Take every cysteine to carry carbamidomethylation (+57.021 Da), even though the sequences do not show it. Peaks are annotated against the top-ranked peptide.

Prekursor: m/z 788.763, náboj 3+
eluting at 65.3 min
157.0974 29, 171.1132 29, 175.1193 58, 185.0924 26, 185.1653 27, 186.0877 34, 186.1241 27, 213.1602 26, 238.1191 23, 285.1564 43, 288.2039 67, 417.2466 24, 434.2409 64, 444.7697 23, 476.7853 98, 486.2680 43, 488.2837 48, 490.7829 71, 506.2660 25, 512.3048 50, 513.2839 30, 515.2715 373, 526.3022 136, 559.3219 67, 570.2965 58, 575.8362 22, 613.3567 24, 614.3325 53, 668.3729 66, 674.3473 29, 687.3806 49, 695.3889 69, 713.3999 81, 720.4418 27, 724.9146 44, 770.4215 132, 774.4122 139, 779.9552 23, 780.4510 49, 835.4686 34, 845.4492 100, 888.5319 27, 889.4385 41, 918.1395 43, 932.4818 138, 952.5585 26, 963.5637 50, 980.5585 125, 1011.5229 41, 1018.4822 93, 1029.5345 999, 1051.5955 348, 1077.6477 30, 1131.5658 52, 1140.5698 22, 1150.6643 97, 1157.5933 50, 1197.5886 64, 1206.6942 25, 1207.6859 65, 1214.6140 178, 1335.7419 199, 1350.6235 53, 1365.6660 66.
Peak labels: y1 +R at 175.1193; y2 +L at 288.2039; y3 +E at 417.2466; y4 +A at 488.2837; y5 +A at 559.3219; y6 +Q at 687.3806; y7 +S at 774.4122; y8 +A at 845.4492; y9 +S at 932.4818; y10 +P at 1029.5345; y10^2 at 515.2715; y11 +Q at 1157.5933; y12 +G at 1214.6140; b4 at 513.2839; b5 +T at 614.3325; b6 +V at 713.3999; b7 +G at 770.4215; b8^2 +P at 434.2409; b9 +I at 980.5585; b9^2 at 490.7829; b10 +A at 1051.5955; b10^2 at 526.3022; b11 +V at 1150.6643; b11^2 at 575.8362; b12 +G at 1207.6859; b13 +Q at 1335.7419; b13^2 at 668.3729; y10-H2O at 1011.5229; y10-H2O^2 at 506.2660; y11-NH3 at 1140.5698; y11-H2O^2 at 570.2965; y12-NH3 at 1197.5886; b6-H2O at 695.3889; a9 at 952.5585; VG internal at 157.0974; AV internal at 171.1132; PS internal at 185.0924; VI-CO internal at 185.1653; GQ internal at 186.0877; VI internal at 213.1602; VGQ internal at 285.1564
Plausible peptides:
- YVIHTVGPIAVGQPSASQAAELR | 99%
Calculated monoisotopic mass: 2363.2597 Da
Matched intensity: 82%
Cleavages seen: 19 of 22
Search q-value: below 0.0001
Likely also present: KIEEIKDFLLTAR, 2+, precursor 788.46. Ions: b5 at 613.3567; y6 at 720.4418; y7 at 835.4686; y8 at 963.5637

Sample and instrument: organism=Cricetulus griseus. Experimental condition: strain: CHO-K1GS (non-antibody producing); material: cell pellet; medium: CD FortiCHO with 4 mM L-glutamine; treatment: cycloheximide before harvest; dose: 100 µg/ml for 5 min; time: 96 h (exponential phase). Protein digestion was performed with trypsin. Recorded with HCD fragmentation (instrument: Orbitrap Eclipse).